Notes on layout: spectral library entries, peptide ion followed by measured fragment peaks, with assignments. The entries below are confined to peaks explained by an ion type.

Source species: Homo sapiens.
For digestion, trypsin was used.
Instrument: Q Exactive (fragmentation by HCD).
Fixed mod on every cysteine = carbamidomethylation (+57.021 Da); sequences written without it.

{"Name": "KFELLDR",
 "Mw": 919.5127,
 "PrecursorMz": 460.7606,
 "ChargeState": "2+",
 "mz_array": [112.087, 120.080, 158.092, 175.118, 215.137, 229.115, 243.133, 248.172, 249.122, 258.160, 259.139, 273.118, 276.170, 277.117, 290.145, 386.202, 387.201, 390.200, 403.227, 405.211, 452.249, 499.283, 516.312, 627.344, 645.353, 746.406, 792.421],
 "intensity_array": [81, 446, 178, 843, 169, 43, 175, 26, 173, 59, 45, 151, 60, 294, 77, 86, 40, 66, 103, 30, 319, 28, 291, 98, 604, 50, 999],
 "ion": ["imm. R-NH3", "imm. F", "y(1)-NH3", "y(1)", "int EL-CO", "int LD", "int EL", "a(2)", "int FE-CO", "b(2)-H2O", "b(2)-NH3", "y(2)-NH3", "b(2)", "int FE", "y(2)", "y(3)-NH3", "b(3)-H2O", "int FEL", "y(3)", "b(3)", "precursor-NH3(2+)", "y(4)-NH3", "y(4)", "y(5)-H2O", "y(5)", "b(6)", "y(6)"]}
Match probability: 0.99

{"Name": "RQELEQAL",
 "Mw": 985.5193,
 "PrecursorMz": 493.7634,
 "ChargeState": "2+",
 "mz_array": [112.086, 132.101, 203.138, 240.098, 258.107, 264.151, 268.139, 285.166, 313.185, 328.670, 331.195, 386.213, 392.699, 397.183, 414.208, 419.211, 419.706, 428.218, 499.297, 510.267, 527.292, 628.339, 639.310, 656.334, 756.397, 767.367, 784.390, 827.431, 838.404, 839.409, 855.425],
 "intensity_array": [74, 928, 531, 118, 86, 47, 92, 152, 87, 151, 46, 106, 294, 135, 633, 63, 86, 398, 130, 87, 510, 340, 66, 999, 248, 49, 965, 234, 101, 102, 449],
 "ion": ["imm. R-NH3", "y(1)", "y(2)", "int QE-H2O", "int QE", "b(4)(2+)", "b(2)-NH3", "b(2)", "y(3)-H2O", "b(5)(2+)", "y(3)", "a(3)", "b(6)(2+)", "b(3)-NH3", "b(3)", "b(7)-H2O(2+)", "b(7)-NH3(2+)", "b(7)(2+)", "a(4)", "b(4)-NH3", "b(4)", "a(5)", "b(5)-NH3", "b(5)", "a(6)", "b(6)-NH3", "b(6)", "a(7)", "b(7)-NH3", "b(7)-NH3+i", "b(7)"]}
Match probability: 0.99